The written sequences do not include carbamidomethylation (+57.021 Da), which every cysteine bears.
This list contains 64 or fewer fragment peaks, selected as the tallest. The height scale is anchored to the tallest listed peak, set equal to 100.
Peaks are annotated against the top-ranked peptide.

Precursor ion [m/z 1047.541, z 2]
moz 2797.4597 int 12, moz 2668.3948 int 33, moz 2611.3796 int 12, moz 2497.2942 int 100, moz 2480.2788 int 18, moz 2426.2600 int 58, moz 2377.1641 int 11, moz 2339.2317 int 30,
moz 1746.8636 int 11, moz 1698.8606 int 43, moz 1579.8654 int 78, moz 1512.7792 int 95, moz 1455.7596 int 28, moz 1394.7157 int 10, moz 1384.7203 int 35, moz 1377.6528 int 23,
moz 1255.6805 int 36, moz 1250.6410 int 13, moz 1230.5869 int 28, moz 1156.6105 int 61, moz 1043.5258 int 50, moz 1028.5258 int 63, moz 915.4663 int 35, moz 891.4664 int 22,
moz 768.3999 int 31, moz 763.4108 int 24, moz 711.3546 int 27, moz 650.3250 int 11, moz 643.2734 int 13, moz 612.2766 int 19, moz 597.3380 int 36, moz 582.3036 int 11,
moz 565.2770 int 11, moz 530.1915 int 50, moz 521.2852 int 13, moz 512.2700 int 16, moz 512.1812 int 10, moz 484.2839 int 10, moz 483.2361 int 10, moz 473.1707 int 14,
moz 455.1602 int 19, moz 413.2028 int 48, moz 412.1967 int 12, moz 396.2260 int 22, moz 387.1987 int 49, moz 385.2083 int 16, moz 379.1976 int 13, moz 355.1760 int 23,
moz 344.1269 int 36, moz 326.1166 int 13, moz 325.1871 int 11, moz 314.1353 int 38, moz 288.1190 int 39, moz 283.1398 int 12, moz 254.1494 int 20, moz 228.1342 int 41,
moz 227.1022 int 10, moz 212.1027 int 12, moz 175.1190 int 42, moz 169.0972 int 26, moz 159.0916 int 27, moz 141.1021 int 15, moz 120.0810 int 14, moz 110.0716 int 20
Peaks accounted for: y1 at 175.1190 | y3 at 387.1987 | y5 at 597.3380 | y7 at 768.3999 | y8 at 915.4663 | y9 at 1043.5258 | y10 at 1156.6105 | y11 at 1255.6805 | y12 at 1384.7203 | y13 at 1455.7596 | y14 at 1512.7792 | y15 at 1698.8606 | b2 at 228.1342 | b3 at 325.1871 | b4 at 396.2260 | b5 at 582.3036 | b4-NH3 at 379.1976 | b5-NH3 at 565.2770 | NPA internal at 283.1398 | PAW internal at 355.1760 | PAWG internal at 412.1967 | PAWGA internal at 483.2361 | PAWGAE internal at 612.2766 | imm F at 120.0810 | imm W at 159.0916
Hits:
  LNPAWGAEVIQFGNPLPDR	0.99
Modified residues: none
Chemical formula: C96H144N26O27
Explained intensity: 43%
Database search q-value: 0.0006

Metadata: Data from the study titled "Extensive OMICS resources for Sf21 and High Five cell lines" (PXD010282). Species listed for the study: Spodoptera frugiperda and Trichoplusia ni. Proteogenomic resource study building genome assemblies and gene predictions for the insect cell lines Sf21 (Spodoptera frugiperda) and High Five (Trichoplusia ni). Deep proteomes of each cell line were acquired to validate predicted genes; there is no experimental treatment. Conditions of this sample: strain: Sf21; material: cells; extract: tryptic peptides, high pH reversed-phase prefractionated; method: MaxQuant Andromeda peak list, HCD FTMS. The sample was digested using trypsin. Charge deconvolution was applied to those fragments whose charge was readable.